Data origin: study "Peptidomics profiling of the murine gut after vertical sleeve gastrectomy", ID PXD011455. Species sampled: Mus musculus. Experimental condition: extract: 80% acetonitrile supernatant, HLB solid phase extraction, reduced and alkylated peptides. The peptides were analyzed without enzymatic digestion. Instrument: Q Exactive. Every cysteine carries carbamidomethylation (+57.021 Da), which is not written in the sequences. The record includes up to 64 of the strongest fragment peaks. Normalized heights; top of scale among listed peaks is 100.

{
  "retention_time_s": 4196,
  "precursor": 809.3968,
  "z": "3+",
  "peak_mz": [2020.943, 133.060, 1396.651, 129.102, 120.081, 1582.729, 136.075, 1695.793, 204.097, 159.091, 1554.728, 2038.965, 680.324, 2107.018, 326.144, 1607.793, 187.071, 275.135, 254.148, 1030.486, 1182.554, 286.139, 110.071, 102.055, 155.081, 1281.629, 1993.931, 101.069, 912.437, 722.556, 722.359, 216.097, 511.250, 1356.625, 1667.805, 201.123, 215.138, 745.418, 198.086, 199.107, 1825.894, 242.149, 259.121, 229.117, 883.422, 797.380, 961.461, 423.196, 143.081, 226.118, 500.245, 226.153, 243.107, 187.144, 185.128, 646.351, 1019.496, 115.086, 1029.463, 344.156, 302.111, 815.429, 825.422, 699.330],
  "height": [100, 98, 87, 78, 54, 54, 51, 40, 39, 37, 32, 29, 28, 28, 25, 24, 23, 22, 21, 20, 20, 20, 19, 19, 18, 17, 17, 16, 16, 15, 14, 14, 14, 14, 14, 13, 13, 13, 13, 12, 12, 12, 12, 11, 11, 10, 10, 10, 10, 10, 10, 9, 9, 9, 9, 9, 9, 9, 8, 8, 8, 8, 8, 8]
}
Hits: {"PGVYTKVCNYVDWIQNTIAAN": 0.99}
Formula: C109H164N28O33S
Cleavages seen: 15 of 20
Order not shown by the fragments: P1-G2, Y4-K6, C8-N9, N16-T17
Peak annotations: [(101.069, "imm Q"), (115.086, "AA-CO internal"), (133.060, "y1"), (136.075, "imm Y"), (143.081, "AA internal"), (155.081, "b2"), (159.091, "imm W"), (185.128, "IA internal"), (187.071, "y2-NH3"), (187.144, "TI-CO internal"), (198.086, "NT-H2O internal"), (204.097, "y2"), (215.138, "TI internal"), (216.097, "NT internal"), (226.153, "a3"), (242.149, "IQ internal"), (243.107, "QN internal"), (254.148, "b3"), (275.135, "y3"), (302.111, "DW internal"), (326.144, "QNT-H2O internal"), (344.156, "QNT internal"), (500.245, "b5-H2O"), (646.351, "b6"), (745.418, "b7"), (912.437, "b15^2"), (1019.496, "b9"), (1182.554, "b10"), (1281.629, "b11"), (1396.651, "b12"), (1554.728, "a13"), (1582.729, "b13"), (1695.793, "b14"), (2020.943, "b17-H2O"), (2038.965, "b17")]